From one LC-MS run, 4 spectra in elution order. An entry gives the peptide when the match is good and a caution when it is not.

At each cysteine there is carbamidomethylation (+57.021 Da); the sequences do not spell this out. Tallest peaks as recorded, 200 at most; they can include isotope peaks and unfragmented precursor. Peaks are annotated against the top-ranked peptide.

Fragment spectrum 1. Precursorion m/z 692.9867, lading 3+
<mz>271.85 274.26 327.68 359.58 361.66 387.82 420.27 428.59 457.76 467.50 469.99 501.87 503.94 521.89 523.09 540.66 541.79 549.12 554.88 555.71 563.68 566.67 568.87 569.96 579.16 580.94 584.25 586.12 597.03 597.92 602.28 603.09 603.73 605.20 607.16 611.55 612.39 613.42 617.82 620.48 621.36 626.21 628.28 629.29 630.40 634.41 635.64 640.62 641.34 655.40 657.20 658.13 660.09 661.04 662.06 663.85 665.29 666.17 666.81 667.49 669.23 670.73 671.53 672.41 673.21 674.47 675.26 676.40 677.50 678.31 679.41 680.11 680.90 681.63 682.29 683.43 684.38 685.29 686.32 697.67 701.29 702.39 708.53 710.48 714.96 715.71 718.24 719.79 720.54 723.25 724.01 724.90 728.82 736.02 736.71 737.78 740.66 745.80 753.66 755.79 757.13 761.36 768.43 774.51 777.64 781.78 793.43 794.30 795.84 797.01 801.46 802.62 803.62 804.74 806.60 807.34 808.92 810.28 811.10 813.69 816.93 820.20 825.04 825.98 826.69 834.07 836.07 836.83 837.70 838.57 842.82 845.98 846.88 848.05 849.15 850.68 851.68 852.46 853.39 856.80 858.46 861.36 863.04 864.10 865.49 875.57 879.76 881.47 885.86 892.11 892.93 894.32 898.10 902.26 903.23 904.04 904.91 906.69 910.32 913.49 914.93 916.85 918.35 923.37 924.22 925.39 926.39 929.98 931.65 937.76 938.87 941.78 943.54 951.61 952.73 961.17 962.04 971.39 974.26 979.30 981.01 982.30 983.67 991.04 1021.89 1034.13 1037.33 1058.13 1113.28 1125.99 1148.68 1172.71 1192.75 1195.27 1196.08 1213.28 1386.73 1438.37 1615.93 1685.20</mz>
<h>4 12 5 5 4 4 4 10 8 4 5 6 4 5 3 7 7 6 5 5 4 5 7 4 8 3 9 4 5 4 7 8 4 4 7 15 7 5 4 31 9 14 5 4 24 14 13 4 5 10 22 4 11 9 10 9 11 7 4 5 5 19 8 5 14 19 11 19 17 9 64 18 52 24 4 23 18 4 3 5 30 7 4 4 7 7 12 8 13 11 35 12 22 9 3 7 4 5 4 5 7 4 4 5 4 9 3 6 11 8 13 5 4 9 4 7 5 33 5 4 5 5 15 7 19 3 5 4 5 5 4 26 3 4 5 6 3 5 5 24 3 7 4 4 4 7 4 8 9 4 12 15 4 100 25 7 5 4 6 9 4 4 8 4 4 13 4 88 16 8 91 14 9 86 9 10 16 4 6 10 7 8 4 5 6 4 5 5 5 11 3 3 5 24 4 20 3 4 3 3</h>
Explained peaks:
ion	m/z
y2 +VR	274.26
y5 +S[Formyl]QL	630.40
y6 +A	701.29
y8 +SY	951.61
y12 2+	728.82
y13 2+ +Y	810.28
y15 2+ +AW	938.87
b8	979.30
b10 +M[Oxidation]S	1213.28
b12 2+ +YA	724.01
b13 2+ +S[Formyl]	781.78
b14 2+ +Q	845.98
b15 2+ +L	902.26
y6-H2O	683.43
y13-H2O 2+	801.46
y15-H2O 2+	929.98
b6-H2O	718.24
y6 isotope	702.39
y8 isotope	952.73
Likeliest peptide: TVAWYDNEM[Oxidation]SYAS[Formyl]QLVR, probable, 90%
PTMs: oxidation on M9 and formylation on S13

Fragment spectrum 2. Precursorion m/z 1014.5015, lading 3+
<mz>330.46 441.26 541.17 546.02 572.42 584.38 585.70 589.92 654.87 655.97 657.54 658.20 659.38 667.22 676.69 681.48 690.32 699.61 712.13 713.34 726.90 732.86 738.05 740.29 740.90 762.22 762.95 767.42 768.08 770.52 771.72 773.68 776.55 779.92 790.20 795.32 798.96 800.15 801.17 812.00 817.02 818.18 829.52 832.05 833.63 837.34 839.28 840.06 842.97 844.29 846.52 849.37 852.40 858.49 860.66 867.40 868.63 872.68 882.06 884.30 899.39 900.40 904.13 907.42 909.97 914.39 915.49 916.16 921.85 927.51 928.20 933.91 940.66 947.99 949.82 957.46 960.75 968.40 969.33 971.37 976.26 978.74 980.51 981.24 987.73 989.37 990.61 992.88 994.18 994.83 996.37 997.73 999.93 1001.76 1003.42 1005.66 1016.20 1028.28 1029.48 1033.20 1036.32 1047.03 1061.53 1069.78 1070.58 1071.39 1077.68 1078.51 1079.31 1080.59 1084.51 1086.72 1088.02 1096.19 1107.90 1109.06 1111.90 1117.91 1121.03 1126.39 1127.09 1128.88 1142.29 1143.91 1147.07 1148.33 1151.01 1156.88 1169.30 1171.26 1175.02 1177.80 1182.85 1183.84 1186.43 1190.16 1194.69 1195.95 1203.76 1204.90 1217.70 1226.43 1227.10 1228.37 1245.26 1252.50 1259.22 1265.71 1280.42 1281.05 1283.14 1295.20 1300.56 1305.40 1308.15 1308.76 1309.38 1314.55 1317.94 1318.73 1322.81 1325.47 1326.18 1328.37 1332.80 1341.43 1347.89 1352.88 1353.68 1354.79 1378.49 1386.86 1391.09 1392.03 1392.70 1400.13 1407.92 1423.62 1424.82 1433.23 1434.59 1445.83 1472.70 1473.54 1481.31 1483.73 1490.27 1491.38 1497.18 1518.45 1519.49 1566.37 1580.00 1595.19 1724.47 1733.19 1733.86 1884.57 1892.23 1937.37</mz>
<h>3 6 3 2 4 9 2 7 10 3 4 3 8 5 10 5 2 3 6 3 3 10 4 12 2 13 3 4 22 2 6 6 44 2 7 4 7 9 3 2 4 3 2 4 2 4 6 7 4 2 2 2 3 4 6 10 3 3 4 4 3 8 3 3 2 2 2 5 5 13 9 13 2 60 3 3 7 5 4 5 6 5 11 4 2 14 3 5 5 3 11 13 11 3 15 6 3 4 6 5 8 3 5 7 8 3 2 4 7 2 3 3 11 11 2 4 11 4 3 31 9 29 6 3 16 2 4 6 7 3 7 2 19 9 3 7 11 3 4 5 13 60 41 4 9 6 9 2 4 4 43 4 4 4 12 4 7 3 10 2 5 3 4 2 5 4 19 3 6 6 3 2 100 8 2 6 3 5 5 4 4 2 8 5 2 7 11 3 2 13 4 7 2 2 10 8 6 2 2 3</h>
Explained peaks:
ion	m/z
y7	768.08
y10 +QTV	1096.19
y12 +PD	1308.15
y12 2+	654.87
y14 2+ +KD	776.55
y17 2+ +PFV	947.99
y20 2+ +NDQ	1126.39
y21 2+ +L	1182.85
y22 2+ +S	1226.43
y23 2+ +I	1283.14
y24 2+ +E	1347.89
y25 2+ +S	1391.09
y25 3+	927.51
b5	589.92
b7 +SL	790.20
b8 +N	904.13
b10 +DQ	1147.07
b13 +PFV	1490.27
b15 2+ +KD	867.40
b19 2+	1088.02
b22 2+ +VSQ	1245.26
a7	762.22
b20-NH3 2+ or b20-H2O 2+	1128.88
b23-NH3 2+ or b23-H2O 2+	1317.94
b13 isotope	1491.38
Likeliest peptide: FLSEISLNDQPFVKDPDQTVSQYAGS[Formyl]K, possible, 60%; FLSEISLNDQPFVKDPDQTVS[Formyl]QYAGSK, unlikely, 20%
Positional isomers that this scan does not fully resolve.

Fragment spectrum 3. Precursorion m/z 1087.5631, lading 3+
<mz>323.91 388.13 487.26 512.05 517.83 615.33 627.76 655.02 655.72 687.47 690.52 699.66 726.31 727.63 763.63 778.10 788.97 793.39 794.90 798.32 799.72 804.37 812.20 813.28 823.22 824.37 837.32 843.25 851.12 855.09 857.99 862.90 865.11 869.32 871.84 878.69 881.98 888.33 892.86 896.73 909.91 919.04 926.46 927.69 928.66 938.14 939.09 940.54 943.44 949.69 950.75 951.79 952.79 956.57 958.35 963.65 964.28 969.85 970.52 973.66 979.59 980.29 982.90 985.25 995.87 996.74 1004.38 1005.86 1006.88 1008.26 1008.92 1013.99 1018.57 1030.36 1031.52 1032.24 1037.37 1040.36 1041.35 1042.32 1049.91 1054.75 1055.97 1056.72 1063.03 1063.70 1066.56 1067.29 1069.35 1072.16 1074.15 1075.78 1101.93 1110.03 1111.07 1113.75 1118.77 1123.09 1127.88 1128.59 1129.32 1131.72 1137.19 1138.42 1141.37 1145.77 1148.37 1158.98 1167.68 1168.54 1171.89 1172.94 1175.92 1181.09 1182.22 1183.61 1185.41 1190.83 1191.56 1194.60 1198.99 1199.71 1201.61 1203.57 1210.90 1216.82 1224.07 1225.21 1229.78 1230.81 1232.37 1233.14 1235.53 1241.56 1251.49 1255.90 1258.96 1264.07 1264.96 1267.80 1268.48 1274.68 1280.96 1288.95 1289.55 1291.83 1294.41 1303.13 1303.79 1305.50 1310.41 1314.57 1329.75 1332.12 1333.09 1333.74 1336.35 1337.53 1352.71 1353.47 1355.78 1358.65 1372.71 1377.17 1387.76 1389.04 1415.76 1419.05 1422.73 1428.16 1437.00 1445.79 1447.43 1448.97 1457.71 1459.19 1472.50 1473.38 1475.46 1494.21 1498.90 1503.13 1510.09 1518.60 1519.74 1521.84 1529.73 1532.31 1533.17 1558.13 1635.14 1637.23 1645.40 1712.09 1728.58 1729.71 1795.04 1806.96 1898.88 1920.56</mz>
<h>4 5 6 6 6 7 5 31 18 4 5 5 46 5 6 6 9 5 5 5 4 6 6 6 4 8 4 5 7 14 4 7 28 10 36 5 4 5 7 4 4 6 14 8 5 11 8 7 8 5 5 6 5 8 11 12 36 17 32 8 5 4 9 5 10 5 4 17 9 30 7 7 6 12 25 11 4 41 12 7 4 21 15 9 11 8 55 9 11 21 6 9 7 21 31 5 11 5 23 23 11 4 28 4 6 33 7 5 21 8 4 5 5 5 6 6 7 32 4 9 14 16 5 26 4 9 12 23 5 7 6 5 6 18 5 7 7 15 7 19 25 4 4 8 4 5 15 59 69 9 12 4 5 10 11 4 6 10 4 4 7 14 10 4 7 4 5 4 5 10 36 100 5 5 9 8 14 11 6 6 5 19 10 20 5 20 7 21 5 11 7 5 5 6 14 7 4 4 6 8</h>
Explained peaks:
ion	m/z
y4	388.13
y5 +V	487.26
y7 +PA	655.02
y8 +A	726.31
y10 +DE	970.52
y12 +SA	1128.59
y13 +A	1199.71
y18 2+	871.84
y21 2+ +DHL	1054.75
y26 2+	1333.09
y28 2+ +PE	1445.79
y28 3+	964.28
y29 2+ +D	1503.13
y30 3+ +L	1040.36
b8	813.28
b9 +L	926.46
b12 +LND	1268.48
b14 +HL	1518.60
b16 +PI	1728.58
b16 2+	865.11
b19 2+ +GT[Formyl]F	1031.52
b20 2+ +A	1067.29
b22 2+ +SA	1145.77
b23 2+ +D	1203.57
b25 2+ +EA	1303.79
b28 2+ +PAV	1437.00
b29 2+ +A	1472.50
b31 2+ +VA	1558.13
y15-H2O	1457.71
b22-H2O 2+	1137.19
b23-H2O 2+	1194.60
b28-H2O 2+	1428.16
b14 isotope	1519.74
b16 isotope	1729.71
Likeliest peptide: AALDPESELLNDHLPIGT[Formyl]FASADEAPAVAVAK, probable, 85%
PTMs: formylation on T18

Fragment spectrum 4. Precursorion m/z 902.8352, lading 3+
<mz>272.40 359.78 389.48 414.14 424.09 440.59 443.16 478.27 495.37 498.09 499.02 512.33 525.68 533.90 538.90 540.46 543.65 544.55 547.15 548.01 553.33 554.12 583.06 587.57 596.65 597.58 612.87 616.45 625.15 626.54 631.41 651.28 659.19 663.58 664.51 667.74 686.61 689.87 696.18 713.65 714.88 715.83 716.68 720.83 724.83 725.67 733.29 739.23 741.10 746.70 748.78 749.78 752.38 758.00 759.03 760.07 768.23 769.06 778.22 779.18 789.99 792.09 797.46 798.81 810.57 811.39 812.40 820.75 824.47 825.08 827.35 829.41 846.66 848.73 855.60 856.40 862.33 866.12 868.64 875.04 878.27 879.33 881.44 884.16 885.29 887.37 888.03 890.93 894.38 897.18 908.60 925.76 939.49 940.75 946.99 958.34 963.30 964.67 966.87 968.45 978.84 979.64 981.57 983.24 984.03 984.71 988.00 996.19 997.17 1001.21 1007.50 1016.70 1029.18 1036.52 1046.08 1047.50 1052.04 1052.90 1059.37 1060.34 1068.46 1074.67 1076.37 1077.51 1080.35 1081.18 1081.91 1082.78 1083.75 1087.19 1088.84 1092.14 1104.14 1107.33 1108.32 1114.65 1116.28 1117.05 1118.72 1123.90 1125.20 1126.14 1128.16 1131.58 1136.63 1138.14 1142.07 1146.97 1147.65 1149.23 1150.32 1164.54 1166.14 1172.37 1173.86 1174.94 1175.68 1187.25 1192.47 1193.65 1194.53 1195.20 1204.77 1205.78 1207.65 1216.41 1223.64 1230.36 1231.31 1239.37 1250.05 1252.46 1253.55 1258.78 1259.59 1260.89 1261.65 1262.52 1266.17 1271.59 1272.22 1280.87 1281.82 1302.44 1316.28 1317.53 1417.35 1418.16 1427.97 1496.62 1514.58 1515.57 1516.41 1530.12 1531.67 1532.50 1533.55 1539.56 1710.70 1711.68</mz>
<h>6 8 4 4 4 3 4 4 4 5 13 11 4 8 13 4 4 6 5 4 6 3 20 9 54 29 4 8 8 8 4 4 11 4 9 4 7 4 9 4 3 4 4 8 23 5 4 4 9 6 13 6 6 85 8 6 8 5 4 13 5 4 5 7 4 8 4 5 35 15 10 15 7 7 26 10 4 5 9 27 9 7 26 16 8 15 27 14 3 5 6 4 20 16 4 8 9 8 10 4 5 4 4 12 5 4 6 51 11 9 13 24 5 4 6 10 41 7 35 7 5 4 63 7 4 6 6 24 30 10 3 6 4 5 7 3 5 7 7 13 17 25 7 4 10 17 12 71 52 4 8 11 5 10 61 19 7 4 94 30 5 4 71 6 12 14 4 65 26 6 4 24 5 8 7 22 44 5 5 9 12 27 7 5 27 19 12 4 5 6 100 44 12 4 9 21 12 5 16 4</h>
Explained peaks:
ion	m/z
y7	829.41
y8 +E	958.34
y9 +T	1059.37
y10 +L	1172.37
y14	1514.58
y14 2+	758.00
y16 +PV	1710.70
y18 2+ +RV	983.24
y19 2+ +Q	1047.50
y20 2+ +A	1082.78
y22 2+ +GA	1146.97
y23 2+ +D	1204.77
y24 2+ +L	1261.65
b8	741.10
b9 +R	897.18
b12 +VPV	1192.47
b12 2+	596.65
b14 2+ +PT	696.18
b16 2+ +GS	768.23
b16 3+	512.33
b17 2+ +L	824.47
b18 2+ +T	875.04
b19 2+ +E	939.49
b20 2+ +L	996.19
b11-NH3	1076.37
b25-H2O 2+ or b13-H2O	1271.59
y9 isotope	1060.34
b11-NH3 isotope	1077.51
b12 isotope	1193.65
y14 isotope	1515.57
y16 isotope	1711.68
Likeliest peptide: GKLDGAAQRVPVPTGSLTELVT[Formyl]VLEK, likely, 80%

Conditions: Sampled organism(s): Trichococcus patagoniensis. Conditions of this sample: strain: DSM 18806T; material: cells; treatment: growth at 0 °C; extract: French press lysate, in-gel tryptic digest; fraction: gel slice c. Proteolysis: trypsin. Spectra were acquired by CID fragmentation; the instrument was LTQ Orbitrap. Low-resolution MS/MS; allow 0.5 m/z on fragment masses.